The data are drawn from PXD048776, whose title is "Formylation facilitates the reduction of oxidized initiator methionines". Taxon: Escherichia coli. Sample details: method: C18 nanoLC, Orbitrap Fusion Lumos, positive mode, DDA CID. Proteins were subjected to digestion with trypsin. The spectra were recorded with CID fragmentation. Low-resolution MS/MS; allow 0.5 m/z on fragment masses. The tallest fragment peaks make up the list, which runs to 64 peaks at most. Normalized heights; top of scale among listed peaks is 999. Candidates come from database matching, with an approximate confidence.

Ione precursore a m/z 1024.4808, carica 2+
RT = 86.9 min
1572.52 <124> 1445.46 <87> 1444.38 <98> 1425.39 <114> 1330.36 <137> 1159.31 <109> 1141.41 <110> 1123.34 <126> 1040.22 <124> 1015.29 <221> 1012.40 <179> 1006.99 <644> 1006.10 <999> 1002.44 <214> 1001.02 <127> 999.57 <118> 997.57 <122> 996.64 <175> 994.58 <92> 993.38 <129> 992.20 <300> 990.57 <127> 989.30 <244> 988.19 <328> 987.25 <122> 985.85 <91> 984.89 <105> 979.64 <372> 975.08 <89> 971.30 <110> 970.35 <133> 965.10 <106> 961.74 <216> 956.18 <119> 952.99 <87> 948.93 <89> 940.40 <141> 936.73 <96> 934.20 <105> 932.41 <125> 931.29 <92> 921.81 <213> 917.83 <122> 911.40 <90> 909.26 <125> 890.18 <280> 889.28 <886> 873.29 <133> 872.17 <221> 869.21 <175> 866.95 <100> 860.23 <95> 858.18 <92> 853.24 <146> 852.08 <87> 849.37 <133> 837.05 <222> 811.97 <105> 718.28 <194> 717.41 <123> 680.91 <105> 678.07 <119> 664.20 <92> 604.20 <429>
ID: TSVSTFM(+15.99)EFIGNNPNAFR (good)
PTMs: oxidation on M7
Formula: C90H134N24O29S
Calculated mass: 2046.9469 Da
Error: +0.1 ppm
Bonds covered: 5 of 17
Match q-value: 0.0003
Interpreted peaks:
y5	604.20
y6	718.28
y8	889.28
y8 13C	890.18
y9	1002.44
precursor-H2O++	1015.29
b10-H2O	1141.41
y13	1572.52